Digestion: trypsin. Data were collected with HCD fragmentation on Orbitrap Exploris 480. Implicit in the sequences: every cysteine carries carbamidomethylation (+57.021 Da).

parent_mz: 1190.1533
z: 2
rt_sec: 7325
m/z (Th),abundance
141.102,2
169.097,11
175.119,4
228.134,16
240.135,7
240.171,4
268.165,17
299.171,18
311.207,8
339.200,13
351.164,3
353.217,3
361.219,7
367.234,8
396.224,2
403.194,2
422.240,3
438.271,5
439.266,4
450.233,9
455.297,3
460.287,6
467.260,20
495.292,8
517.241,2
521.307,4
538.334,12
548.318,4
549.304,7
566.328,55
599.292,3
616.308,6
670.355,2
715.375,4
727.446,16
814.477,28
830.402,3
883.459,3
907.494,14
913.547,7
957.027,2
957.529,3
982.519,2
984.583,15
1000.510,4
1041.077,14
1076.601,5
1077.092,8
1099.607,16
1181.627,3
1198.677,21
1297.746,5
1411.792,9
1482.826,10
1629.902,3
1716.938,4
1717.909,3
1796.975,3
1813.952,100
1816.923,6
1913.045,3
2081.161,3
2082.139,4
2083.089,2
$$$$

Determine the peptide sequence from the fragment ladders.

Precursor: m/z 1190.1533; charge: 2+; neutral mass: 2378.292 Da.

From the C-terminus, the y series, with water plus one proton (19.018) as its origin:
y1 175.119: +156.101 = R
y3 361.219: +186.100 = a gap consistent with S + V
y4 460.287: +99.068 = V
y? 727.446: +267.159 = a gap, not read here
y? 814.477: +87.031 = S
y? 913.547: +99.070 = V
y? 984.583: +71.036 = A
y? 1099.607: +115.024 = D
y? 1198.677: +99.070 = V
y? 1297.746: +99.069 = V
y? 1411.792: +114.046 = N
y? 1482.826: +71.034 = A
y? 1629.902: +147.076 = F
y? 1716.938: +87.036 = S
y? 1913.045: +196.107 = a gap consistent with P + V
The last y ion falls 466.25 short of MH+, which corresponds to a gap, not read here

b series (read from the N-terminus; start 1.007, a proton):
b2 228.134: +227.127 = a gap consistent with A + R, or L/I + N, or Q + V
b3 299.171: +71.037 = A
b4 396.224: +97.053 = P
b5 467.260: +71.036 = A
b6 566.328: +99.068 = V
b? 1181.627: +615.299 = a gap, not read here

Joining the ladders at b 566.328 and y 1716.938: 97.04 = P

The steps fix {227.127}APAVPSFANVVDAVS{267.159}V{186.100}R, where a mass stands for residues that they leave open.

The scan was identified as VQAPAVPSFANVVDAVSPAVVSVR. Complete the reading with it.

227.127: VQ, 227.127 by calculation
267.159: PAV, 267.158 by calculation
186.100: SV, 186.100 by calculation
Its calculated mass is 2378.296 Da, and the precursor gives 2378.292.

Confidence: 99%
Annotated peaks: AP-CO internal 141.102; AP internal 169.097; y1 175.119; b2 228.134; APA internal 240.135; PAV internal 268.165; b3 299.171; APAV internal 339.200; y3 361.219; PAVV internal 367.234; b4 396.224; PSFA internal 403.194; a5 439.266; b5-NH3 450.233; y4 460.287; b5 467.260; PSFAN internal 517.241; a6 538.334; b6-H2O 548.318; b6-NH3 549.304; b6 566.328; PSFANV internal 616.308; y7 727.446; y8 814.477; y18++ 907.494; y9 913.547; y19++ 957.027; y19++ M+1 957.529; y10 984.583; y21++ 1041.077; y11 1099.607; b12 1181.627; y12 1198.677; y13 1297.746; y14 1411.792; y15 1482.826; y16 1629.902; y17 1716.938; y19 1913.045